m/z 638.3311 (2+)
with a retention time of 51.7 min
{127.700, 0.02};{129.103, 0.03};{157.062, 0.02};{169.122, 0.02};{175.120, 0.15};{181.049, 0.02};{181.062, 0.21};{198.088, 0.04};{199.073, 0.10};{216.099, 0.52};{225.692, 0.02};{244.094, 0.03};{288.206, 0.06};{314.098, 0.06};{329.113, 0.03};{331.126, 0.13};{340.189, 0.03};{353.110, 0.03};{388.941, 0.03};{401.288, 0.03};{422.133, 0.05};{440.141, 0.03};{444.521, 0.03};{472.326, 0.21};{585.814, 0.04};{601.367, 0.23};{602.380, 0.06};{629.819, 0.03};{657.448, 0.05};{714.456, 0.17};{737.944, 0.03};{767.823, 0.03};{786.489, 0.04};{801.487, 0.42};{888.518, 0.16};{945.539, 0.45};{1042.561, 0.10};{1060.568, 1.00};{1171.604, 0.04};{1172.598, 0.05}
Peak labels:
175.12 → y1 +R
288.21 → y2 +L
401.29 → y3 +L
472.33 → y4 +A
601.37 → y5 +E
714.46 → y6 +L
801.49 → y7 +S
888.52 → y8 +S
945.54 → y9 +G
1060.57 → y10 +D
216.10 → b2 +SQ
331.13 → b3 +D
1042.56 → y10-H2O
1171.60 → y11-NH3
585.81 → y11-H2O(2+)
198.09 → b2-H2O
199.07 → b2-NH3
314.10 → b3-NH3
629.82 → prec-NH3(2+)
244.09 → internal QD
1172.60 → y11-NH3 13C
Interpretation: SQDGSSLEALLR (99%)
Modifications: none | Calculated mass: 1274.6466 Da | Precursor error: +0.8 ppm | Intensity explained: 84% | Source protein: Zinc finger protein ubi-d4 (DPF2, Q92785) | Taxon: Homo sapiens | Observed mass: 1274.648 Da | Order not shown by the fragments: S1-Q2

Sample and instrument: The sample was obtained from Homo sapiens. Dissociation method: HCD.